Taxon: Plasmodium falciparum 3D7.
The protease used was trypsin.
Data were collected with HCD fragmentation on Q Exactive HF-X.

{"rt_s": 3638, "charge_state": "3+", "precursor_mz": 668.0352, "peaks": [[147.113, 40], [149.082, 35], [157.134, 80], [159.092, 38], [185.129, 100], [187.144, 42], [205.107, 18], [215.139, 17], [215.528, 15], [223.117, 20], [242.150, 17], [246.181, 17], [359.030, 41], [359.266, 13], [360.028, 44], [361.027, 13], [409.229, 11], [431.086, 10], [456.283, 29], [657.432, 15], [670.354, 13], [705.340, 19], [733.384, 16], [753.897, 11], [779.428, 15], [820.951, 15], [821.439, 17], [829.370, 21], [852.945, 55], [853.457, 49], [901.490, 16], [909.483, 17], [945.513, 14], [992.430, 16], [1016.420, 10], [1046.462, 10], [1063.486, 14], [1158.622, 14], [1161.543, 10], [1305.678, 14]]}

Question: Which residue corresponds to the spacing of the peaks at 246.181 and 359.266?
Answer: The spacing comes out at 113.085. That corresponds to leucine or isoleucine (L/I), residue mass 113.084.

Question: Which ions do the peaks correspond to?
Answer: y1 +K = 147.113, y2 +V = 246.181, y3 +I = 359.266, y6 +IGQ = 657.432, y8 +ED = 901.490, y10 +EK = 1158.622, y11 +M(ox) = 1305.678, y16^2 = 852.945, y17^2 +I = 909.483, b2 +IA = 185.129, y16-CH4SO^2 = 820.951, a2 = 157.134, int AIG = 242.150

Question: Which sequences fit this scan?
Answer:
1. IAIGAASIM(ox)EKEDIGQIVK [99%]